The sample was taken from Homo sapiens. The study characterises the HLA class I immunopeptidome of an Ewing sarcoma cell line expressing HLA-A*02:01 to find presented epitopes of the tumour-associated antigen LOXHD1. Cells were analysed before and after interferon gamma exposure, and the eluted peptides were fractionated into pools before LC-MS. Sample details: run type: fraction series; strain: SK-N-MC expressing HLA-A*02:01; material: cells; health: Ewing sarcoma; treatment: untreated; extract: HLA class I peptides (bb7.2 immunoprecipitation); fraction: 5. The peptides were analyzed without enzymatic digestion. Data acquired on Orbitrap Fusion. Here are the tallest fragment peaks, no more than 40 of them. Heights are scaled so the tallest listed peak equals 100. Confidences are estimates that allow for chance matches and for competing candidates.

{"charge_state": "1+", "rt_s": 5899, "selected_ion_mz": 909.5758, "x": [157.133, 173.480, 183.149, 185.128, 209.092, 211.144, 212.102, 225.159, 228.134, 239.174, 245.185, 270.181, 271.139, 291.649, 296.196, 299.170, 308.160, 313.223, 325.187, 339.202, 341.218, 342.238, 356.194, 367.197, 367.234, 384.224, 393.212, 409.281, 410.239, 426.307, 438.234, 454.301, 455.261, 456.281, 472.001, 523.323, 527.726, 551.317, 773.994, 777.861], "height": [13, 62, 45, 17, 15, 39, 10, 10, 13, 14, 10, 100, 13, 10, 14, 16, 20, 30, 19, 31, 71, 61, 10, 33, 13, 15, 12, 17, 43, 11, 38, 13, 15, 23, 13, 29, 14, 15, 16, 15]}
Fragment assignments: y2 +LL at 245.185, y3 +P at 342.238, y4 +N at 456.281, b3 +GVL at 270.181, b4 +A at 341.218, b5 +L at 454.301, b6-NH3 at 551.317, a4 at 313.223, a5 at 426.307, internal ALN at 299.170, internal LNP at 325.187
Peptide call: GVLALNPLL, possible, 50%; or LNLNIPIL, possible, 50%